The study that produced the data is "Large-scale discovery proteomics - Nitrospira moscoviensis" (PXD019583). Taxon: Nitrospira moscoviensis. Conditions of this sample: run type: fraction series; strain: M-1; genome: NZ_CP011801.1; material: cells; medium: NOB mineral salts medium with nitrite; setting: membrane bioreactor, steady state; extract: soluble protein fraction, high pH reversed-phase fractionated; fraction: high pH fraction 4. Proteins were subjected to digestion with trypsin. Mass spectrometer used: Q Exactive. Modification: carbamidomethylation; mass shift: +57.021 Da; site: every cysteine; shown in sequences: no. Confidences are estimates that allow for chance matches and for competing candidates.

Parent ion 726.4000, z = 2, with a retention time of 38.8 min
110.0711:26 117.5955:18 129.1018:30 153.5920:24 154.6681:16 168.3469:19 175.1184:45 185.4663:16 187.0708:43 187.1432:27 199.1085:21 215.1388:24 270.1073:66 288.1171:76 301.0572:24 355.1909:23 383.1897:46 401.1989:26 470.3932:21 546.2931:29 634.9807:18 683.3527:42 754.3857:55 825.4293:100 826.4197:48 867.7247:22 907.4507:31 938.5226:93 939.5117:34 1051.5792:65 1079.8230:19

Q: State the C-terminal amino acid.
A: It is arginine (R).

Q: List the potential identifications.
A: GETILIAAHGNSLR (0.99)

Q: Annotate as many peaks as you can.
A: imm H at 110.0711, y1 at 175.1184, b2 at 187.0708, internal-TI-CO at 187.1432, internal-TI at 215.1388, b3-H2O at 270.1073, b3 at 288.1171, b4-H2O at 383.1897, b4 at 401.1989, y5 at 546.2931, y6 at 683.3527, y7 at 754.3857, y8 at 825.4293, y9 at 938.5226, y10 at 1051.5792

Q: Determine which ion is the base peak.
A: It is y8 at m/z 825.4293: the last 8 residues (AAHGNSLR), charge 1+.